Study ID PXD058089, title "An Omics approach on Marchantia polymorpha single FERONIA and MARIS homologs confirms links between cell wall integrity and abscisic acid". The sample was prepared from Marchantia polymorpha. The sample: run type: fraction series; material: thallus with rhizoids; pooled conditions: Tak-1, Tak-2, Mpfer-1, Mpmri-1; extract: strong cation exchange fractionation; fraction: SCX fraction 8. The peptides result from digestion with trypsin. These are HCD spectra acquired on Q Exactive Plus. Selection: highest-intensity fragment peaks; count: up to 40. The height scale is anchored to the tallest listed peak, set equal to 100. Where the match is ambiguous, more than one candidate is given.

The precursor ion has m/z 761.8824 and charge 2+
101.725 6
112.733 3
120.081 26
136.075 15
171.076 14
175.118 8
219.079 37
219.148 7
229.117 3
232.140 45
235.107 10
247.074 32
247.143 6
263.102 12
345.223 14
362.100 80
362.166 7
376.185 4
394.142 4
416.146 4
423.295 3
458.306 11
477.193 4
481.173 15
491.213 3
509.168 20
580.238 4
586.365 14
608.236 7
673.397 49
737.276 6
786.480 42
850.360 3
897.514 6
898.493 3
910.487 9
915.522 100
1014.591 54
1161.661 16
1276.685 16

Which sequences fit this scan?
DMDFVELSQLIGR, probability 99%

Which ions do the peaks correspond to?
175.12: y1, 232.14: y2, 345.22: y3, 458.31: y4, 586.37: y5, 673.40: y6, 786.48: y7, 915.52: y8, 1014.59: y9, 1161.66: y10, 1276.69: y11, 247.07: b2, 362.10: b3, 509.17: b4, 608.24: b5, 737.28: b6, 850.36: b7, 897.51: y8-H2O, 898.49: y8-NH3, 219.08: a2, 481.17: a4, 580.24: a5, 219.15: FV-CO internal, 229.12: VE internal, 235.11: DF-CO internal, 247.14: FV internal, 263.10: DF internal, 376.19: FVE internal, 394.14: MDF internal, 491.21: DFVE internal, 120.08: imm. F

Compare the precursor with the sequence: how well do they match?
From the calculated m/z, 761.8821, an error of +0.3 ppm follows.

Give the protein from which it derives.
Peptidase M16C associated domain-containing protein (Mp_4g12970, A0AAF6B9C8), residues 700 to 712; number of other genes with the same peptide: 3.